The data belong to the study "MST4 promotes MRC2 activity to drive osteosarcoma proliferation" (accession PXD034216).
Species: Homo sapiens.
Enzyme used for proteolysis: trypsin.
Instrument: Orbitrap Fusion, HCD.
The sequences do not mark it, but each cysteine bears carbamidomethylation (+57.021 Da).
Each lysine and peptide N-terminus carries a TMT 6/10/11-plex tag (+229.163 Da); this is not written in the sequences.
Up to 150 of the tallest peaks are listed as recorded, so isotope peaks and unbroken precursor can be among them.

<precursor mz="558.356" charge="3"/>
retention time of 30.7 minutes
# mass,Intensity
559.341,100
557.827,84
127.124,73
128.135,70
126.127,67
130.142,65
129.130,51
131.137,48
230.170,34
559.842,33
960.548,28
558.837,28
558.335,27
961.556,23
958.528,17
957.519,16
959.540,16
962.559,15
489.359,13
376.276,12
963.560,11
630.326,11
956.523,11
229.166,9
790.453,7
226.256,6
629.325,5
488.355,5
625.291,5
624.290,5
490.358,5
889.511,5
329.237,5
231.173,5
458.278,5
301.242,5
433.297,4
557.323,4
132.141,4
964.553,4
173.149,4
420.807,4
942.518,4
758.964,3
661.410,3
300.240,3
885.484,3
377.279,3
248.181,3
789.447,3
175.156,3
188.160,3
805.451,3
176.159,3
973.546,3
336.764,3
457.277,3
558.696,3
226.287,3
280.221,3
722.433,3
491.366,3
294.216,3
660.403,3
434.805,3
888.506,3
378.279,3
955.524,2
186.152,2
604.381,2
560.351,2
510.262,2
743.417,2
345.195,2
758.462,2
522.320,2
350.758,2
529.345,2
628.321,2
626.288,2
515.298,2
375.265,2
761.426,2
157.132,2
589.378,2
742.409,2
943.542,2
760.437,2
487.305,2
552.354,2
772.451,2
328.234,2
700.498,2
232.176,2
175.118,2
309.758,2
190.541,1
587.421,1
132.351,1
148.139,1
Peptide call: KLPASEGVGK [0.90]
Molecular formula: C67[13C]12H136N15[15N]3O20
Monoisotopic mass: 1672.0492 Da
Intensity explained: 43%
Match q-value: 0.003
Protein match: WD repeat-containing protein 7 (WDR7, Q9Y4E6)
Location: 868-877
Precursor neutral mass: 1672.046 Da
What each peak is: 376.28 (y_1), 433.30 (y_2), 589.38 (y_4), 805.45 (y_6), 973.55 (y_8), 587.42 (b_1), 294.22 (b_1(2+)), 700.50 (b_2), 350.76 (b_2(2+)), 434.81 (b_4(2+)), 955.52 (y_8-18), 956.52 (y_8-17), 552.35 (precursor-18(3+)), 230.17 (tag ion), 126.13 (tag reporter), 127.12 (tag reporter), 128.14 (tag reporter), 129.13 (tag reporter), 130.14 (tag reporter), 131.14 (tag reporter), 132.14 (tag reporter 13C), 231.17 (tag ion 13C), 232.18 (tag ion 13C2), 377.28 (y_1 13C)